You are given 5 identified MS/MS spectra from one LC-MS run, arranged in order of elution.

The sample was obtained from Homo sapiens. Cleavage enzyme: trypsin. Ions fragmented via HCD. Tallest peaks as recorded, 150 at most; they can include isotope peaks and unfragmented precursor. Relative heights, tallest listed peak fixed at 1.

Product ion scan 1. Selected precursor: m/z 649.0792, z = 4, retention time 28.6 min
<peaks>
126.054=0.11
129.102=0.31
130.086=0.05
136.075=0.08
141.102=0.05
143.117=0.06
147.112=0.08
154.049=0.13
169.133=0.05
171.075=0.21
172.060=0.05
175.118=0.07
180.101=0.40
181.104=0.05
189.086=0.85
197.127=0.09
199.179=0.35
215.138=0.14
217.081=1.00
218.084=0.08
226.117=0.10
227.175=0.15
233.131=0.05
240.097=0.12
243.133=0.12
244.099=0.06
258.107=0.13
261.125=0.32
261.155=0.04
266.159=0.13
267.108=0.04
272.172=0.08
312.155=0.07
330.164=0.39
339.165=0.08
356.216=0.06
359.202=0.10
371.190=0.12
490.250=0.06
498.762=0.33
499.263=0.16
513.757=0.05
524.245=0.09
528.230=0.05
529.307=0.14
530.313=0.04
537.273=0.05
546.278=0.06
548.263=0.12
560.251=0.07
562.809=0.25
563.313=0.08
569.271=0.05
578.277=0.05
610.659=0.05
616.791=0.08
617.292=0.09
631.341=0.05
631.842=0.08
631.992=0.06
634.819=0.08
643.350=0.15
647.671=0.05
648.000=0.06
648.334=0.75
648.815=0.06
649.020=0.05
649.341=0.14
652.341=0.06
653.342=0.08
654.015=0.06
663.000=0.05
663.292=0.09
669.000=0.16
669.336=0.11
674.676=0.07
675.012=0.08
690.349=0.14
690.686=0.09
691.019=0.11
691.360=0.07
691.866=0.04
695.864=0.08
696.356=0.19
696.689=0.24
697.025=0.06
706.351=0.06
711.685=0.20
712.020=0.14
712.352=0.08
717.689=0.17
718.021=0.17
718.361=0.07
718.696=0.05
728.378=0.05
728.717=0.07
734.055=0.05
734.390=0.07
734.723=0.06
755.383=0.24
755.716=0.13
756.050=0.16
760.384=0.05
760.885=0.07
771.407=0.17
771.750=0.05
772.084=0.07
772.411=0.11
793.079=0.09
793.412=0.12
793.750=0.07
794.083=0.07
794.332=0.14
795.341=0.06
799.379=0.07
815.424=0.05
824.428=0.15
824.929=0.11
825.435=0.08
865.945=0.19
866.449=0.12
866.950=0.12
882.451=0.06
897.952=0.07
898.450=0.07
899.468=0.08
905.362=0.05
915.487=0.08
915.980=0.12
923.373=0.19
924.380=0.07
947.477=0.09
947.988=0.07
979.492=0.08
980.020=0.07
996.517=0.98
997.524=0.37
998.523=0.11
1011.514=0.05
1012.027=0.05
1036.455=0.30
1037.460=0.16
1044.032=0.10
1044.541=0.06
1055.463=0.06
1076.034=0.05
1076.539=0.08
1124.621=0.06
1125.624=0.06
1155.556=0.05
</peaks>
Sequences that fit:
1. SELIEQVM[Oxidation]KEEHKPQQNGISPR, 0.99
Modified residues: oxidation on M8; Intensity explained: 57%; Protein's organism: Homo sapiens
Peaks accounted for:
  175.118 y1
  189.086 a2
  199.179 int LI-CO
  215.138 int EL-CO
  217.081 b2
  218.084 b2 isotope
  226.117 int PQ
  227.175 int LI
  240.097 int EQ-H2O
  243.133 int EL
  258.107 int EQ
  266.159 int HK
  267.108 int EH
  272.172 y2
  312.155 b3-H2O
  330.164 b3
  356.216 int ELI
  359.202 y3
  371.190 int IEQ
  490.250 y9-NH3++
  498.762 y9++
  499.263 y9++ isotope
  524.245 int KEEH
  529.307 y5
  530.313 y5 isotope
  562.809 y10++
  563.313 y10++ isotope
  631.341 y11++
  631.992 y16+++
  643.350 y6
  674.676 y17+++
  675.012 y17+++ isotope
  695.864 y12++
  717.689 y18+++
  718.021 y18+++ isotope
  718.361 y18+++ 2nd isotope
  718.696 y18+++ 3rd isotope
  755.383 y19+++
  755.716 y19+++ isotope
  756.050 y19+++ 2nd isotope
  760.384 y13++
  760.885 y13++ isotope
  771.407 y7
  772.411 y7 isotope
  793.079 y20+++
  793.412 y20+++ isotope
  793.750 y20+++ 2nd isotope
  794.083 y20+++ 3rd isotope
  815.424 y14-H2O++
  824.428 y14++
  824.929 y14++ isotope
  825.435 y14++ 2nd isotope
  865.945 y15-CH4SO++
  866.449 y15-CH4SO++ isotope
  866.950 y15-CH4SO++ 2nd isotope
  882.451 y8-NH3
  897.952 y15++
  898.450 y15++ isotope
  899.468 y8
  915.487 y16-CH4SO++
  947.477 y16++
  979.492 y9-NH3
  996.517 y9
  997.524 y9 isotope
  998.523 y9 2nd isotope
  1011.514 y17++
  1044.032 y18-CH4SO++
  1044.541 y18-CH4SO++ isotope
  1076.034 y18++
  1076.539 y18++ isotope
  1124.621 y10
  1125.624 y10 isotope

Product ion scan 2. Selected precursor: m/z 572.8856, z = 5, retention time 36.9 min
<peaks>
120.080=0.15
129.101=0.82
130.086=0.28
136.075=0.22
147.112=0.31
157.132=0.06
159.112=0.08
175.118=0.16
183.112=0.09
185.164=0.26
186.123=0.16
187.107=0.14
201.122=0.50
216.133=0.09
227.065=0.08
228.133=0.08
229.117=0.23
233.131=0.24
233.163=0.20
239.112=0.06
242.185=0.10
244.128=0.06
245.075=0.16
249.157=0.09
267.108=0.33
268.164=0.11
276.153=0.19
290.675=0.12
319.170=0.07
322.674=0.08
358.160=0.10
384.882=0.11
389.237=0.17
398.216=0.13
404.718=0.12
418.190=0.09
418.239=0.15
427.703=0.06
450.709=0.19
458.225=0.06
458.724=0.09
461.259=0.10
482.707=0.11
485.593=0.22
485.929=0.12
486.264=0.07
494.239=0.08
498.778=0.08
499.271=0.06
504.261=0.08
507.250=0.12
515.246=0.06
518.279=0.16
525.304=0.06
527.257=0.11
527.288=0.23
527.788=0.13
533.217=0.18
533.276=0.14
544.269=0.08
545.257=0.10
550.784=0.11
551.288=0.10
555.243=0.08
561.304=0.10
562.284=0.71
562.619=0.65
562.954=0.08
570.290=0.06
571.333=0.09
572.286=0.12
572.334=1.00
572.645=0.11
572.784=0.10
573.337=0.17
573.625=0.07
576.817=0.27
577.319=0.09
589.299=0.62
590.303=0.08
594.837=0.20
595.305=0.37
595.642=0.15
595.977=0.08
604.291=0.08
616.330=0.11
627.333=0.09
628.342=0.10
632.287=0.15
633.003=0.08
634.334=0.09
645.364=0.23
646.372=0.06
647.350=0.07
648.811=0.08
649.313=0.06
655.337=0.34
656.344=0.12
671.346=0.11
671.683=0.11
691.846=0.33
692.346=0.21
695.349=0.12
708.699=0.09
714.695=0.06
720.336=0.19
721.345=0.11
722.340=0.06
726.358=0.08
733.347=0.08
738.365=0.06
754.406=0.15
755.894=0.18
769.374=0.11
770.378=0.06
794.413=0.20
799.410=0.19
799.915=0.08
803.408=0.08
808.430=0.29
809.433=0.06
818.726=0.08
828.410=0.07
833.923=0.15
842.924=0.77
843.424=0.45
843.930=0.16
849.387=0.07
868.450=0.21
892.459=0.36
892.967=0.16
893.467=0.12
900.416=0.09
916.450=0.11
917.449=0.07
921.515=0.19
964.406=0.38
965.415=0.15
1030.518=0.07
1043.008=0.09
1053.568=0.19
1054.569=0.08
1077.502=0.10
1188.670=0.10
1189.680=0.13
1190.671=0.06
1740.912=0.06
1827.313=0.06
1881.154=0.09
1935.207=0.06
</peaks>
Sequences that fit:
1. M[Oxidation]LKAEMEDLVSSKDDVGKNVHELEK, 0.95
Modified residues: oxidation on M1; Intensity explained: 60%; Protein's organism: Homo sapiens
Peaks accounted for:
  129.101 y1-H2O
  130.086 y1-NH3
  147.112 y1
  159.112 int VS-CO
  186.123 int GK
  187.107 int VS
  201.122 int DL-CO
  216.133 int SK
  227.065 int ED-H2O
  229.117 int DL
  233.131 a2
  239.112 int HE-CO
  242.185 int LK
  244.128 int KD
  245.075 int ED
  267.108 int HE
  276.153 y2
  319.170 y5-H2O++
  358.160 int EDL
  384.882 y10+++
  389.237 y3
  418.190 int SSKD
  458.225 int KDDV
  482.707 b8++
  498.778 y8++
  504.261 y13+++
  518.279 y4
  525.304 b5-CH4SO
  527.288 y9++
  527.788 y9++ isotope
  533.276 y14+++
  561.304 a5
  562.284 y15+++
  562.619 y15+++ isotope
  562.954 y15+++ 2nd isotope
  576.817 y10++
  577.319 y10++ isotope
  589.299 b5
  590.303 b5 isotope
  595.305 y16+++
  595.642 y16+++ isotope
  595.977 y16+++ 2nd isotope
  633.003 y17+++
  634.334 y11++
  655.337 y5
  656.344 b6-CH4SO
  671.346 y18+++
  671.683 y18+++ isotope
  691.846 y12++
  692.346 a6
  720.336 b6
  721.345 b6 isotope
  754.406 y6
  755.894 y13++
  799.410 y14++
  799.915 y14++ isotope
  833.923 y15-H2O++
  842.924 y15++
  843.424 y15++ isotope
  843.930 y15++ 2nd isotope
  849.387 b7
  868.450 y7
  892.459 y16++
  892.967 y16++ isotope
  893.467 y16++ 2nd isotope
  964.406 b8
  965.415 b8 isotope
  1053.568 y9
  1054.569 y9 isotope
  1077.502 b9
Likely also present: FLHEPAVLYNLKDR (3+), giving y1 175.118, b3 398.216, y3 418.239, b4 527.257, y5 645.364, b6 695.349, b7 794.413, y6 808.430, y7 921.515, y10 1188.670

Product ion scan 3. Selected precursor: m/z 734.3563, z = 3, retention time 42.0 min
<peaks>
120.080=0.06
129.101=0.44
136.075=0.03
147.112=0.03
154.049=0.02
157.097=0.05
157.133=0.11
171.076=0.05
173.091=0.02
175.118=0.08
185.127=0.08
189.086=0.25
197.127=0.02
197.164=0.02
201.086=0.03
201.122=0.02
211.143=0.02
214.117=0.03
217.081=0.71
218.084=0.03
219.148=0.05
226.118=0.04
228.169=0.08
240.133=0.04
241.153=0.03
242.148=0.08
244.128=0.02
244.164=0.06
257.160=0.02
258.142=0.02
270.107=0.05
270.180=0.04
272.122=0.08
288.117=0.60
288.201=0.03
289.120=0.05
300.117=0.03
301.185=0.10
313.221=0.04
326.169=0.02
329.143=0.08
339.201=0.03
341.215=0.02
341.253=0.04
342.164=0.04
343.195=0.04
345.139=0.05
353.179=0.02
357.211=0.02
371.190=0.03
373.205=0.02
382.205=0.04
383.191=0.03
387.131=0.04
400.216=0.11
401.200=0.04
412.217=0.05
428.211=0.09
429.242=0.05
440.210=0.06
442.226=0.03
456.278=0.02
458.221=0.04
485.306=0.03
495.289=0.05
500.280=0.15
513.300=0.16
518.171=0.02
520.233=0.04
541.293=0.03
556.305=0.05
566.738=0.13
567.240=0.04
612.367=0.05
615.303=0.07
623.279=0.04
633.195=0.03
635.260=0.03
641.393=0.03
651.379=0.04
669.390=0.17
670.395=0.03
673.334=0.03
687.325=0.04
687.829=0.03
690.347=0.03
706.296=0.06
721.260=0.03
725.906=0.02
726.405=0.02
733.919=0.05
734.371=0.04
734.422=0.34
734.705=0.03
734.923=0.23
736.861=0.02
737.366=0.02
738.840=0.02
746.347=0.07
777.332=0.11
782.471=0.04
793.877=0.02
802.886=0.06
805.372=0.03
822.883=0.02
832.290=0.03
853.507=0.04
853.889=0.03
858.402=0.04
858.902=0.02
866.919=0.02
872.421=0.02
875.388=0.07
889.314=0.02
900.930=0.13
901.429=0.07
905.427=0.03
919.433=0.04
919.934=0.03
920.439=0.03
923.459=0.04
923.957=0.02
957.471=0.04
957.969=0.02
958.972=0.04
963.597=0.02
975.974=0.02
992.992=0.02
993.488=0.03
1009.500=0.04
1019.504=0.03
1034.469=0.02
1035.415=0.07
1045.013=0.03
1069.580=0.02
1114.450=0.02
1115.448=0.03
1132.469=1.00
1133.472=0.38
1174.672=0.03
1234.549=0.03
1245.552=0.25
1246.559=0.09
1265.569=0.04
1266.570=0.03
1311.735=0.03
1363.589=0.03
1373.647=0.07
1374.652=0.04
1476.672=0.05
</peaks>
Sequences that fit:
1. SEALGVGDVKLPC[Carbamidomethyl]EMDAQGPK, 0.99
Modified residues: carbamidomethylation on C13; Intensity explained: 65%; Protein's organism: Homo sapiens
Peaks accounted for:
  129.101 y1-H2O
  147.112 y1
  157.097 int GV
  157.133 int AL-CO
  173.091 int EA-CO
  185.127 int AL
  189.086 a2
  201.086 int EA
  211.143 int LP
  214.117 int GVG
  217.081 b2
  218.084 b2 isotope
  228.169 int VK
  242.148 int ALG
  244.164 y2
  270.107 b3-H2O
  270.180 int LGV
  272.122 int VGD
  288.117 b3
  289.120 b3 isotope
  301.185 y3
  329.143 int GVGD
  341.215 int ALGV
  341.253 int VKL
  343.195 int DVK
  371.190 int EALG
  373.205 a4
  383.191 b4-H2O
  387.131 int PC[Carbamidomethyl]E
  400.216 int GDVK
  401.200 b4
  412.217 y4-NH3
  429.242 y4
  440.210 b5-H2O
  456.278 int DVKL
  458.221 b5
  500.280 y5
  518.171 int PC[Carbamidomethyl]EM
  566.738 y10++
  567.240 y10++ isotope
  615.303 y6
  623.279 y11++
  633.195 int PC[Carbamidomethyl]EMD
  687.325 y12++
  687.829 y12++ isotope
  736.861 y13++
  737.366 y13++ isotope
  746.347 y7
  793.877 b15++
  822.883 y15++
  872.421 y16++
  875.388 y8
  900.930 y17++
  901.429 y17++ isotope
  957.471 y18++
  957.969 y18++ isotope
  992.992 y19++
  993.488 y19++ isotope
  1035.415 y9
  1069.580 b11
  1114.450 y10-H2O
  1115.448 y10-NH3
  1132.469 y10
  1133.472 y10 isotope
  1245.552 y11
  1246.559 y11 isotope
  1373.647 y12
  1374.652 y12 isotope

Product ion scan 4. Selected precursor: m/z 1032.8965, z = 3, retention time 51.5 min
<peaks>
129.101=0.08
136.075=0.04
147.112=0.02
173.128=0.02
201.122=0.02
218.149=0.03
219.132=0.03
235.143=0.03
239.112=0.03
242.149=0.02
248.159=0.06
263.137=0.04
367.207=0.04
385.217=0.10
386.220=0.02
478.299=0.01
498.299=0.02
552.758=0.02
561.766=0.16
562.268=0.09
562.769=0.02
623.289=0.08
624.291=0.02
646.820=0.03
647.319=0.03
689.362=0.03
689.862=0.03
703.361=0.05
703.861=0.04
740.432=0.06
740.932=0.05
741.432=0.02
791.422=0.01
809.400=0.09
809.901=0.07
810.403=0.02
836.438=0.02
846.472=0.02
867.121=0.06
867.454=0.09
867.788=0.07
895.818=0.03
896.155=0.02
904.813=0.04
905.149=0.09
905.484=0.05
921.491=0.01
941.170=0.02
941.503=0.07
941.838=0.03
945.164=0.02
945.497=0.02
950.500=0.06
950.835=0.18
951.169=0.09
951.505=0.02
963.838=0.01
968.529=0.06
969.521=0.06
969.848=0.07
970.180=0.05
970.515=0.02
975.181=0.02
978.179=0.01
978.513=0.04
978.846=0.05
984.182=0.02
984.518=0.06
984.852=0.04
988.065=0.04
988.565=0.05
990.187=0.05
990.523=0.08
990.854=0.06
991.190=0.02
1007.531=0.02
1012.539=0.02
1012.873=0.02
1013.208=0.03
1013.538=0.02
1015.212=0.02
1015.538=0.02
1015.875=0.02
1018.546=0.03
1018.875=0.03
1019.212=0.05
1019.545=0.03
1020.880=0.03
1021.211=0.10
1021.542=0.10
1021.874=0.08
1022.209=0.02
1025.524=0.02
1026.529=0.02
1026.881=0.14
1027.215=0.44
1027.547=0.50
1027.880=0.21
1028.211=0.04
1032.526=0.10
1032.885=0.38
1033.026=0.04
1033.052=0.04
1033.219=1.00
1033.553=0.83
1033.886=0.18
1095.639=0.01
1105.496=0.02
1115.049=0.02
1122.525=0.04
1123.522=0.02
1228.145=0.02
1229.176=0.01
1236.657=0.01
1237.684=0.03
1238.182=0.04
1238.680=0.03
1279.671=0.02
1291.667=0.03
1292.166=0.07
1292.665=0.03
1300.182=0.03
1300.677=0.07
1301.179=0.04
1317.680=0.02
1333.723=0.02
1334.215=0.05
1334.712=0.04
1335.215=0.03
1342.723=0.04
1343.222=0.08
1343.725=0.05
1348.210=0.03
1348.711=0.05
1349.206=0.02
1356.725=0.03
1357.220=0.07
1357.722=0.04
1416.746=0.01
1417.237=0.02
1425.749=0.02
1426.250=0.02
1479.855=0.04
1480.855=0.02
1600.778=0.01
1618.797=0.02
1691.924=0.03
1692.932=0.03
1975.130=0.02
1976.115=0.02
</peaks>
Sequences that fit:
1. FGRFDREVDIGIPDATGRLEILQIHTK, 0.90
Modified residues: none; Intensity explained: 64%; Protein's organism: Homo sapiens
Peaks accounted for:
  129.101 y1-H2O
  147.112 y1
  239.112 int HT
  242.149 int LQ
  248.159 y2
  367.207 y3-H2O
  385.217 y3
  386.220 y3 isotope
  498.299 y4
  552.758 b9-H2O++
  561.766 b9++
  562.268 b9++ isotope
  562.769 b9++ 2nd isotope
  623.289 b5
  624.291 b5 isotope
  646.820 b11++
  647.319 b11++ isotope
  703.361 b12++
  703.861 b12++ isotope
  740.432 y13++
  740.932 y13++ isotope
  741.432 y13++ 2nd isotope
  809.400 b14++
  809.901 b14++ isotope
  810.403 b14++ 2nd isotope
  846.472 y15++
  988.065 y18++
  988.565 y18++ isotope
  1026.881 prec-H2O+++
  1027.215 prec-NH3+++
  1027.547 prec-NH3+++ isotope
  1027.880 prec-NH3+++ 2nd isotope
  1028.211 prec-NH3+++ 3rd isotope
  1032.885 prec+++
  1033.219 prec+++ isotope
  1033.553 prec+++ 2nd isotope
  1033.886 prec+++ 3rd isotope
  1105.496 b9-NH3
  1122.525 b9
  1123.522 b9 isotope
  1229.176 y22-NH3++
  1237.684 y22++
  1238.182 y22++ isotope
  1238.680 y22++ 2nd isotope
  1291.667 b23-NH3++
  1292.166 b23-NH3++ isotope
  1292.665 b23-NH3++ 2nd isotope
  1300.182 b23++
  1300.677 b23++ isotope
  1301.179 b23++ 2nd isotope
  1348.210 b24-NH3++
  1348.711 b24-NH3++ isotope
  1349.206 b24-NH3++ 2nd isotope
  1356.725 b24++
  1357.220 b24++ isotope
  1357.722 b24++ 2nd isotope
  1416.746 b25-NH3++
  1417.237 b25-NH3++ isotope
  1479.855 y13
  1480.855 y13 isotope
  1600.778 b14-NH3
  1691.924 y15
  1692.932 y15 isotope
  1975.130 y18

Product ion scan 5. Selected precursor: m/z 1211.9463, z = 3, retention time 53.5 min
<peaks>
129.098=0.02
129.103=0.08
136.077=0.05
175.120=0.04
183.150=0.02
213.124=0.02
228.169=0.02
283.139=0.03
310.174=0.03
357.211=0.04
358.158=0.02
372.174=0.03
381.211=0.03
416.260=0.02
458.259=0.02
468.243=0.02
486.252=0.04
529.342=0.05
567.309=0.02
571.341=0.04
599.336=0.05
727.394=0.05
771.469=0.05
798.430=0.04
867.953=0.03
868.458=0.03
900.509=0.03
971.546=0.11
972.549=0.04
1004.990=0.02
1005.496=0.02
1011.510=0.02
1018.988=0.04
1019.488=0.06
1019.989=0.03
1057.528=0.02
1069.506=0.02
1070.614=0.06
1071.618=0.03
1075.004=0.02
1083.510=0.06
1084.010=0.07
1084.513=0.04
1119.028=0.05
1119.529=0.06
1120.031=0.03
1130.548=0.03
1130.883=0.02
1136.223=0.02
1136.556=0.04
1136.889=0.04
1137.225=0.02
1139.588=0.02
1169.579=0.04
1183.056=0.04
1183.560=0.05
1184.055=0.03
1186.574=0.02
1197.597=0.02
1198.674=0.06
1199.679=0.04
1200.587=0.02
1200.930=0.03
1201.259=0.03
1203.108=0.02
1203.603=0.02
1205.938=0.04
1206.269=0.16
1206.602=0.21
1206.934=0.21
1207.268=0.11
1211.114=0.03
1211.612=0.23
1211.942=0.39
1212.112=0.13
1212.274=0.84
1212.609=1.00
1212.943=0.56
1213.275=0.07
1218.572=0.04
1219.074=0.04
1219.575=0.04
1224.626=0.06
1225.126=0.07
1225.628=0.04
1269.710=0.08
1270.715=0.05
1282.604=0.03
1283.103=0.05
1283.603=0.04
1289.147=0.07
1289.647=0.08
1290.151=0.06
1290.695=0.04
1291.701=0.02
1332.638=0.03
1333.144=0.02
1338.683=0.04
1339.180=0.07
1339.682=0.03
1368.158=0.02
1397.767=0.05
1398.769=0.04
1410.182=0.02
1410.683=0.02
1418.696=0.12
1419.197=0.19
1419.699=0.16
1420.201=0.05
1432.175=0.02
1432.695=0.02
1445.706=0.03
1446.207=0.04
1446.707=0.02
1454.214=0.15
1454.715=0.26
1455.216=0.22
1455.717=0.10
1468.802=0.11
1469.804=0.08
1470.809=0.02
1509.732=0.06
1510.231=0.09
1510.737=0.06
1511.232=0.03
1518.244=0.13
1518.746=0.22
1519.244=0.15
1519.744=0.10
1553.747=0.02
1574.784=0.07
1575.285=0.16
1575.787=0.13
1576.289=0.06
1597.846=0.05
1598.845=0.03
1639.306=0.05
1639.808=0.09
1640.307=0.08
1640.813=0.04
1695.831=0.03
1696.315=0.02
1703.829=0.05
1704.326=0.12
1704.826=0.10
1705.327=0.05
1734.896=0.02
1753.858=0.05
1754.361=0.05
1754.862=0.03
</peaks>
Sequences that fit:
1. KVEELQAC[Carbamidomethyl]VETARQEQHEAQAQVAELELQLR, 0.99
Modified residues: carbamidomethylation on C8; Intensity explained: 88%; Protein's organism: Homo sapiens
Peaks accounted for:
  175.120 y1
  228.169 b2
  357.211 b3
  358.158 int VEE
  372.174 int EEL
  416.260 y3
  458.259 a4
  468.243 b4-H2O
  486.252 b4
  529.342 y4
  571.341 a5
  599.336 b5
  727.394 b6
  771.469 y6
  798.430 b7
  867.953 y15++
  868.458 y15++ isotope
  900.509 y7
  971.546 y8
  972.549 y8 isotope
  1018.988 b17++
  1019.488 b17++ isotope
  1019.989 b17++ 2nd isotope
  1057.528 b9
  1070.614 y9
  1071.618 y9 isotope
  1075.004 b18-NH3++
  1083.510 b18++
  1084.010 b18++ isotope
  1084.513 b18++ 2nd isotope
  1119.028 b19++
  1119.529 b19++ isotope
  1120.031 b19++ 2nd isotope
  1136.223 y29+++
  1136.556 y29+++ isotope
  1136.889 y29+++ 2nd isotope
  1137.225 y29+++ 3rd isotope
  1183.056 b20++
  1183.560 b20++ isotope
  1184.055 b20++ 2nd isotope
  1186.574 b10
  1198.674 y10
  1199.679 y10 isotope
  1205.938 prec-H2O+++
  1206.269 prec-NH3+++
  1206.602 prec-NH3+++ isotope
  1206.934 prec-NH3+++ 2nd isotope
  1207.268 prec-NH3+++ 3rd isotope
  1211.942 prec+++
  1212.274 prec+++ isotope
  1212.609 prec+++ 2nd isotope
  1212.943 prec+++ 3rd isotope
  1218.572 b21++
  1219.074 b21++ isotope
  1219.575 b21++ 2nd isotope
  1224.626 y21++
  1225.126 y21++ isotope
  1225.628 y21++ 2nd isotope
  1269.710 y11
  1270.715 y11 isotope
  1282.604 b22++
  1283.103 b22++ isotope
  1283.603 b22++ 2nd isotope
  1289.147 y22++
  1289.647 y22++ isotope
  1290.151 y22++ 2nd isotope
  1338.683 y23++
  1339.180 y23++ isotope
  1339.682 y23++ 2nd isotope
  1397.767 y12
  1398.769 y12 isotope
  1410.182 y24-NH3++
  1410.683 y24-NH3++ isotope
  1418.696 y24++
  1419.197 y24++ isotope
  1419.699 y24++ 2nd isotope
  1420.201 y24++ 3rd isotope
  1432.175 b25++
  1445.706 y25-NH3++
  1446.207 y25-NH3++ isotope
  1446.707 y25-NH3++ 2nd isotope
  1454.214 y25++
  1454.715 y25++ isotope
  1455.216 y25++ 2nd isotope
  1455.717 y25++ 3rd isotope
  1468.802 y13
  1469.804 y13 isotope
  1470.809 y13 2nd isotope
  1509.732 y26-NH3++
  1510.231 y26-NH3++ isotope
  1510.737 y26-NH3++ 2nd isotope
  1511.232 y26-NH3++ 3rd isotope
  1518.244 y26++
  1518.746 y26++ isotope
  1519.244 y26++ 2nd isotope
  1519.744 y26++ 3rd isotope
  1574.784 y27++
  1575.285 y27++ isotope
  1575.787 y27++ 2nd isotope
  1576.289 y27++ 3rd isotope
  1597.846 y14
  1598.845 y14 isotope
  1639.306 y28++
  1639.808 y28++ isotope
  1640.307 y28++ 2nd isotope
  1640.813 y28++ 3rd isotope
  1703.829 y29++
  1704.326 y29++ isotope
  1704.826 y29++ 2nd isotope
  1705.327 y29++ 3rd isotope
  1734.896 y15
  1753.858 b15-H2O
  1754.862 b15-H2O isotope